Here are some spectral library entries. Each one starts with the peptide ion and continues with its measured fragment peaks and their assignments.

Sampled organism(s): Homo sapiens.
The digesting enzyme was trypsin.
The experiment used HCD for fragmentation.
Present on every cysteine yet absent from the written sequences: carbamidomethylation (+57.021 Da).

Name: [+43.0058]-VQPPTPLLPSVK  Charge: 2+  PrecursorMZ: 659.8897
(101.071;41) imm. Q
(102.055;4)
(110.072;29)
(115.087;22) a1
(120.081;47)
(129.102;35) y1-H2O
(130.087;12) y1-NH3
(136.076;11)
(143.082;22) b1
(147.113;24) y1
(154.050;3)
(157.097;3)
(159.092;11)
(160.108;4)
(171.077;3)
(171.113;9) internal PT-CO
(183.150;3) internal PL-CO
(187.143;13)
(199.108;8) internal PT
(208.108;7)
(211.143;3) internal PL
(219.149;35)
(226.119;7) internal QP
(228.134;17)
(246.182;9) y2
(247.144;26)
(271.141;18) b2
(296.161;8) internal PPT
(298.155;4)
(377.245;6) y7++
(430.266;28) y4
(464.260;3)
(476.295;3) y9++
(499.272;5)
(524.824;100) y10++
(543.351;3) y5
(579.846;9) y11-H2O++
(591.387;4)
(619.392;12)
(657.331;6)
(673.424;3)
(709.356;4)
(716.873;3)
(725.349;3)
(753.488;30) y7
(777.409;3)
(803.456;3)
(811.385;8)
(827.297;6)
(854.529;8) y8
(875.430;3)
(875.928;8)
(876.516;3)
(884.488;3)
(901.546;8)
(902.536;7)
(927.517;18)
(951.592;27) y9
(957.571;14)
(958.578;38)
(983.540;3)
(1048.642;69) y10
(1070.658;3)
(1071.662;17)
Estimated confidence: 99%

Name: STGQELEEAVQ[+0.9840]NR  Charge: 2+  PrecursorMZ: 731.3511
(116.071;8)
(143.083;11)
(161.093;12) a2
(169.062;8)
(171.078;8) b2-H2O
(175.120;9) y1
(186.089;21) internal GQ
(189.088;28) b2
(228.099;12) b3-H2O
(258.111;9) internal QE
(263.137;16)
(287.138;8) internal TGQ
(289.164;31) y2
(294.956;7)
(295.014;4)
(298.106;4)
(305.994;4)
(313.027;9)
(315.134;17) internal GQE
(339.133;3)
(354.170;4)
(356.160;7) b4-H2O
(357.143;3) b4-NH3
(374.170;15) b4
(417.225;3)
(418.208;36) y3
(428.220;3) internal GQEL
(468.177;10)
(485.203;8) b5-H2O
(486.188;8) b5-NH3
(503.214;13) b5
(516.295;9)
(517.278;30) y4
(557.261;3)
(559.234;13)
(570.253;14)
(571.283;4) y5-NH3
(581.260;8)
(587.331;9)
(588.314;65) y5
(592.270;10)
(598.287;8) b6-H2O
(599.793;11) y10-H2O++
(604.751;9)
(616.297;9) b6
(695.285;7)
(699.347;7) y6-H2O
(716.376;13)
(717.360;68) y6
(722.336;7)
(828.392;11) y7-H2O
(829.376;4) y7-NH3
(845.422;17)
(846.402;100) y7
(869.347;10)
(945.420;4) b9
(958.505;12)
(959.489;92) y8
(1069.530;4)
(1070.522;15) y9-H2O
(1087.544;12)
(1088.534;75) y9
(1216.589;4) y10
(1273.613;23) y11
Estimated confidence: 98%